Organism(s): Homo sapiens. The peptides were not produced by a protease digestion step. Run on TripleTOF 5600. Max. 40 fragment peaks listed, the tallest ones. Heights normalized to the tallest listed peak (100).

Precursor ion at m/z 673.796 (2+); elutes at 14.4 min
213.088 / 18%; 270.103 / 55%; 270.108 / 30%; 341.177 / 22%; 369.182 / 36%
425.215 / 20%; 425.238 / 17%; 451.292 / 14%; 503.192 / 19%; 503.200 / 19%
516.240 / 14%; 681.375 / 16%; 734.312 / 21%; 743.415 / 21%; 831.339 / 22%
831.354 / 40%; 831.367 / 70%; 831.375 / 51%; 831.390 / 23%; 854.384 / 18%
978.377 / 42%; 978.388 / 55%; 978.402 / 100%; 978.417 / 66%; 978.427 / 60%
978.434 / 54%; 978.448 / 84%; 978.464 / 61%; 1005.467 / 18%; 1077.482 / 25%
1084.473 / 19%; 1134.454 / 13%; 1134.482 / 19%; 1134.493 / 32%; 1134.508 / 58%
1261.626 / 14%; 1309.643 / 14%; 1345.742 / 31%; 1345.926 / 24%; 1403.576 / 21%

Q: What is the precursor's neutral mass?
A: 1345.577 Da, which is the difference m/z − 1.00728 multiplied by 2.

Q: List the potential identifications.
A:
1) DPGVFPRADEDE	0.99

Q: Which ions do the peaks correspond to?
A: 734.312 y6+; 831.354 y7+; 978.417 y8+; 1077.482 y9+; 1134.508 y10+; 213.088 b2+; 270.108 b3+; 369.182 b4+; 516.240 b5+; 341.177 a4+

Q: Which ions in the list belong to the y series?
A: y6, y7, y8, y9 and y10.

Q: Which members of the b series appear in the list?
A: b2, b3, b4 and b5.

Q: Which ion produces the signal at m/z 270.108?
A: Identity of m/z 270.108: b3+ - the first 3 residues (DPG), charge 1+.